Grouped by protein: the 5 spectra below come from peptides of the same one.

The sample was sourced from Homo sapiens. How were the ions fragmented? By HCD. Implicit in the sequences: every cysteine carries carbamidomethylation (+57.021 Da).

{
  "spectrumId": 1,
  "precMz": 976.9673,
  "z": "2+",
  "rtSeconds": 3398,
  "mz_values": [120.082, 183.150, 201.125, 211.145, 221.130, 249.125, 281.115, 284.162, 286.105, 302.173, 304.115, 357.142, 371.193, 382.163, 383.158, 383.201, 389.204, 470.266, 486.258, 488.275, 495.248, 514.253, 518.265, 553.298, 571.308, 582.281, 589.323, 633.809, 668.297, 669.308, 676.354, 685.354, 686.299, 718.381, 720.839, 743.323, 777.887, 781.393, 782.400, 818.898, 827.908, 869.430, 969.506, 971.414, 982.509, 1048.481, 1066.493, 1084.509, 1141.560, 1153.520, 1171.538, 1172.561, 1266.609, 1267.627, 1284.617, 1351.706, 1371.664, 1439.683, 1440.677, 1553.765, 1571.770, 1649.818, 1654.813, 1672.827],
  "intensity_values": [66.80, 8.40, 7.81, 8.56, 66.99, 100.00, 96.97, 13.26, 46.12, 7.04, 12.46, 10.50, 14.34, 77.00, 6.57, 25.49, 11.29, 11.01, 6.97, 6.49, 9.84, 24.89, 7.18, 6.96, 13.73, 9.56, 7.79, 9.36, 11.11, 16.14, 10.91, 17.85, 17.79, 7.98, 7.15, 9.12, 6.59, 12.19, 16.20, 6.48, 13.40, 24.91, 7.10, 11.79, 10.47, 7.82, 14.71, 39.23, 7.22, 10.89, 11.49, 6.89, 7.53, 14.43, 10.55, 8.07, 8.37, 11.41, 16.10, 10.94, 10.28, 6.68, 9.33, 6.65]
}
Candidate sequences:
- DSTPLGDGPMLSLSSITFD 0.99
Fragment ions: 120.082 (imm. F) | 183.150 (internal PL-CO) | 201.125 (internal LS) | 211.145 (internal PL) | 221.130 (internal TF-CO) | 249.125 (internal TF) | 281.115 (y2) | 284.162 (internal SIT-H2O) | 286.105 (b3-H2O) | 302.173 (internal SIT) | 304.115 (b3) | 382.163 (y3) | 383.158 (b4-H2O) | 389.204 (internal SSIT) | 486.258 (a5) | 495.248 (y4) | 514.253 (b5) | 582.281 (y5) | 668.297 (b7-H2O) | 669.308 (y6) | 686.299 (b7) | 743.323 (b8) | 782.400 (y7) | 869.430 (y8) | 971.414 (b10) | 982.509 (y9) | 1066.493 (b11-H2O) | 1084.509 (b11) | 1153.520 (b12-H2O) | 1171.538 (b12) | 1266.609 (b13-H2O) | 1267.627 (y12) | 1284.617 (b13) | 1371.664 (b14) | 1439.683 (y14) | 1440.677 (b15-H2O) | 1553.765 (b16-H2O) | 1571.770 (b16) | 1649.818 (y16) | 1654.813 (b17-H2O) | 1672.827 (b17)

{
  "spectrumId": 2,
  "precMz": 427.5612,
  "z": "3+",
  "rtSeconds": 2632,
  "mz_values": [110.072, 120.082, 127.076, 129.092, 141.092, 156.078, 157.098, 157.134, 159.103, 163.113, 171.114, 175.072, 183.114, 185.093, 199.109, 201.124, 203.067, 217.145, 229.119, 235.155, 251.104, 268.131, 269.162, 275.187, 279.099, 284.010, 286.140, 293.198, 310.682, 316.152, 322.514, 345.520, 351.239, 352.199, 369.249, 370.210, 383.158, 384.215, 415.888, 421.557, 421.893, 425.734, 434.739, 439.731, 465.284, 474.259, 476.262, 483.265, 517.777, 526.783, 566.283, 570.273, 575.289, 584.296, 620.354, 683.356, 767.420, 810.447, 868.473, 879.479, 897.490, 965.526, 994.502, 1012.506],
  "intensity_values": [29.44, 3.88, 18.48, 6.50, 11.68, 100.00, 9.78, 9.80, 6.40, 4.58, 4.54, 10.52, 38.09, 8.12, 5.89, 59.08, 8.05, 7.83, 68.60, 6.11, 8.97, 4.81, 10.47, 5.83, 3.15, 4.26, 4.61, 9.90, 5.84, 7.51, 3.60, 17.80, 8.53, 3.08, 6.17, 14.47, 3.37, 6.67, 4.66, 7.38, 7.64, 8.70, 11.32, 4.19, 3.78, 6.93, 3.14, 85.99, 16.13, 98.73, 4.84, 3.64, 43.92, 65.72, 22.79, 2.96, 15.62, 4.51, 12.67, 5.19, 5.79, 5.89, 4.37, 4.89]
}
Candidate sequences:
- LDSPTFHLTLH 0.99
Fragment ions: 110.072 (imm. H) | 120.082 (imm. F) | 156.078 (y1) | 157.098 (internal SP-CO) | 171.114 (internal PT-CO) | 175.072 (internal DS-CO) | 185.093 (internal SP) | 199.109 (internal PT) | 201.124 (a2) | 203.067 (internal DS) | 229.119 (b2) | 268.131 (internal SPT-H2O) | 269.162 (y2) | 286.140 (internal SPT) | 310.682 (y5 2+) | 316.152 (b3) | 322.514 (y8 3+) | 352.199 (y3-H2O) | 370.210 (y3) | 384.215 (y6 2+) | 421.557 (prec-H2O 3+) | 421.893 (prec-H2O 3+ isotope) | 425.734 (y7-H2O 2+) | 434.739 (y7 2+) | 465.284 (y4-H2O) | 474.259 (y8-H2O 2+) | 483.265 (y8 2+) | 517.777 (y9-H2O 2+) | 526.783 (y9 2+) | 575.289 (y10-H2O 2+) | 584.296 (y10 2+) | 620.354 (y5) | 767.420 (y6) | 868.473 (y7) | 965.526 (y8) | 994.502 (b9-H2O) | 1012.506 (b9)

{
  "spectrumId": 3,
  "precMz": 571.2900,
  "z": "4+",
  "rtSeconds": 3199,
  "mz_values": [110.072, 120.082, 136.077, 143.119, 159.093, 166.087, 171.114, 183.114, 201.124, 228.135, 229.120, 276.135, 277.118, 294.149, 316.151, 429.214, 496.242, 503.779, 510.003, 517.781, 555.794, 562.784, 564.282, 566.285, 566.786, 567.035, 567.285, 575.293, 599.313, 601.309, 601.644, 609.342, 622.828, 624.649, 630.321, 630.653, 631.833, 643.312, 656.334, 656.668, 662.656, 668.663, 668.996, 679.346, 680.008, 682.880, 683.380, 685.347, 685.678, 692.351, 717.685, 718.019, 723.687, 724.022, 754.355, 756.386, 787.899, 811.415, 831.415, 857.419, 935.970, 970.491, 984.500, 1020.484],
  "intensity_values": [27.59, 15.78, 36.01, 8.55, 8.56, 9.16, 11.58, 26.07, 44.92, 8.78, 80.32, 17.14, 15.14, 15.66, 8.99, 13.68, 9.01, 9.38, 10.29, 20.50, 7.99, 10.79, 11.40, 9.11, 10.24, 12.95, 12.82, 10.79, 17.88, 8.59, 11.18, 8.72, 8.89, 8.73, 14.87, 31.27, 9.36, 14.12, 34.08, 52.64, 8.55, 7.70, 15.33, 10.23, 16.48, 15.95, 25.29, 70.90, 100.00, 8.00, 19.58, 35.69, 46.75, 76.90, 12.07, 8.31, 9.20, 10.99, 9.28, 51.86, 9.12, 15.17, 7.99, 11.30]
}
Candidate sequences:
- LDSPTFHLTLHYPTEHVQF 0.99
Fragment ions: 110.072 (imm. H) | 120.082 (imm. F) | 136.077 (imm. Y) | 166.087 (y1) | 201.124 (a2) | 228.135 (internal VQ) | 229.120 (b2) | 276.135 (y2-H2O) | 277.118 (y2-NH3) | 294.149 (y2) | 316.151 (b3) | 429.214 (y7 2+) | 496.242 (b5-H2O) | 564.282 (internal PTEHV) | 566.786 (prec-H2O 4+) | 567.035 (prec-NH3 4+) | 567.285 (prec-NH3 4+ isotope) | 622.828 (b11-H2O 2+) | 630.653 (b16 3+) | 631.833 (b11 2+) | 643.312 (b6-H2O) | 656.334 (y16 3+) | 656.668 (y16 3+ isotope) | 685.347 (y17 3+) | 685.678 (y17 3+ isotope) | 723.687 (y18 3+) | 724.022 (y18 3+ isotope) | 811.415 (y13 2+) | 857.419 (y7) | 1020.484 (y8)

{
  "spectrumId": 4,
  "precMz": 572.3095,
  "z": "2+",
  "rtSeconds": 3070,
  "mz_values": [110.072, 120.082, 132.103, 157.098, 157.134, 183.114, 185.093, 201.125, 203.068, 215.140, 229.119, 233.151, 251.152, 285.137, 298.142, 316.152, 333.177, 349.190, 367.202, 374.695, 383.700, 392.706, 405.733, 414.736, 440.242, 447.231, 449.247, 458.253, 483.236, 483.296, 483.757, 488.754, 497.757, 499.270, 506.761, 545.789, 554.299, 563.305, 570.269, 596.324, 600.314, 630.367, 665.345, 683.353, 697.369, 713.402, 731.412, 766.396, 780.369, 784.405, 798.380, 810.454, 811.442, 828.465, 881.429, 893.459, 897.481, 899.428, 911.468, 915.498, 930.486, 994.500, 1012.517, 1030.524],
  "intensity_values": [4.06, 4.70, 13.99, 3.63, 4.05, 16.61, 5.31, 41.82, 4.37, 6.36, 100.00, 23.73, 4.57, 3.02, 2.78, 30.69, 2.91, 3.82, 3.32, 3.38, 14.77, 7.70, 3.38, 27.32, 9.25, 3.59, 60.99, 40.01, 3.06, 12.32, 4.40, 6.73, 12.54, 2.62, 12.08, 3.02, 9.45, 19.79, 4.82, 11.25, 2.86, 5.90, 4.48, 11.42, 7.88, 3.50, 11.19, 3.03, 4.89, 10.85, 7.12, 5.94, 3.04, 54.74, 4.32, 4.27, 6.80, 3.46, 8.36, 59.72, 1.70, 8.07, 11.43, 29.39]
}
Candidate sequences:
- LDSPTFHLTL 0.99
Fragment ions: 110.072 (imm. H) | 120.082 (imm. F) | 132.103 (y1) | 157.098 (internal SP-CO) | 185.093 (internal SP) | 201.125 (a2) | 203.068 (internal DS) | 215.140 (y2-H2O) | 229.119 (b2) | 233.151 (y2) | 251.152 (internal HL) | 285.137 (internal FH) | 298.142 (b3-H2O) | 316.152 (b3) | 405.733 (y7-H2O 2+) | 414.736 (y7 2+) | 447.231 (b8-H2O 2+) | 449.247 (y8-H2O 2+) | 458.253 (y8 2+) | 483.236 (internal PTFH) | 483.296 (y4) | 497.757 (b9-H2O 2+) | 499.270 (internal TFHL) | 506.761 (b9 2+) | 563.305 (prec-H2O 2+) | 596.324 (internal PTFHL) | 630.367 (y5) | 697.369 (internal PTFHLT) | 713.402 (y6-H2O) | 731.412 (y6) | 780.369 (b7-H2O) | 798.380 (b7) | 810.454 (y7-H2O) | 828.465 (y7) | 893.459 (b8-H2O) | 897.481 (y8-H2O) | 911.468 (b8) | 915.498 (y8) | 994.500 (b9-H2O) | 1012.517 (b9) | 1030.524 (y9)

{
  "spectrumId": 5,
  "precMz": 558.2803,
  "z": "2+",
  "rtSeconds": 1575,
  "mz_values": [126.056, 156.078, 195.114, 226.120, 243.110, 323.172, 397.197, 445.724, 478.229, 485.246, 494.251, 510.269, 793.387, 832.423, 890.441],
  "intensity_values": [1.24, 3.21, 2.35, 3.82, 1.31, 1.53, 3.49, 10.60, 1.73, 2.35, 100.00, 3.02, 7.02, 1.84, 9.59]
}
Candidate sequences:
- GAPPPGEPGLSH 0.99
Fragment ions: 156.078 (y1) | 195.114 (internal PP) | 226.120 (b3) | 243.110 (y2) | 323.172 (b4) | 397.197 (y8 2+) | 445.724 (y9 2+) | 478.229 (internal PPPGE) | 485.246 (y10-H2O 2+) | 494.251 (y10 2+) | 510.269 (y5) | 793.387 (y8) | 890.441 (y9)

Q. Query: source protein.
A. Basal cell adhesion molecule (BCAM, P50895).

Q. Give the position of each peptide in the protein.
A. LDSPTFHLTL (251-260), LDSPTFHLTLH (251-261), LDSPTFHLTLHYPTEHVQF (251-269), DSTPLGDGPMLSLSSITFD (399-417), GAPPPGEPGLSH (586-597).

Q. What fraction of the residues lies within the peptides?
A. Coverage: 50 of 628 residues, 8%.